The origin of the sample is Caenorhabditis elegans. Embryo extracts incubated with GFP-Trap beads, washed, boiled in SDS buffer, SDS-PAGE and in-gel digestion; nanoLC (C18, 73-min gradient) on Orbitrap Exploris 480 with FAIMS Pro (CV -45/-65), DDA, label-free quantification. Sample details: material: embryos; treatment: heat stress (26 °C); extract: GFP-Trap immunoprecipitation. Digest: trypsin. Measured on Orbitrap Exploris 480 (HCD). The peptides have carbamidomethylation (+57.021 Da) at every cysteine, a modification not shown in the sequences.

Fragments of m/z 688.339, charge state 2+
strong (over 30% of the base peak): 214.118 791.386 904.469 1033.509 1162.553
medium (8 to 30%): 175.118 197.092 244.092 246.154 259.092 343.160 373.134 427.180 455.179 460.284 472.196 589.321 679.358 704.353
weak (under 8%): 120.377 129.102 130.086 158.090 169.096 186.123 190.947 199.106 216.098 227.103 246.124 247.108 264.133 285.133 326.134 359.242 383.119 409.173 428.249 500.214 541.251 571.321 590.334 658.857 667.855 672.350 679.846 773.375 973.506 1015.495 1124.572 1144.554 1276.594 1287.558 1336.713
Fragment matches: y1-NH3 = 158.090, y1 = 175.118, a2 = 186.123, b2-NH3 = 197.092, b2 = 214.118, int NE-CO = 216.098, int NE = 244.092, y2 = 246.154, int EE = 259.092, b3-NH3 = 326.134, b3 = 343.160, y3 = 359.242, int NEE = 373.134, b4-NH3 = 455.179, y4 = 460.284, b4 = 472.196, y5-H2O = 571.321, y5 = 589.321, y6 = 704.353, y7-H2O = 773.375, y7 = 791.386, y8 = 904.469, y9-H2O = 1015.495, y9 = 1033.509, y10 = 1162.553, y11 = 1276.594
Top candidate: VNEEISDETIAR
Est. probability: 99%
Formula: C56H94N16O24
Calculated mass: 1374.6627 Da
From protein: Uncharacterized protein (C33D9.13, C6KRJ1)
Residues: 309-320
Protein's organism: Caenorhabditis elegans
Order not fixed by the main ion series: none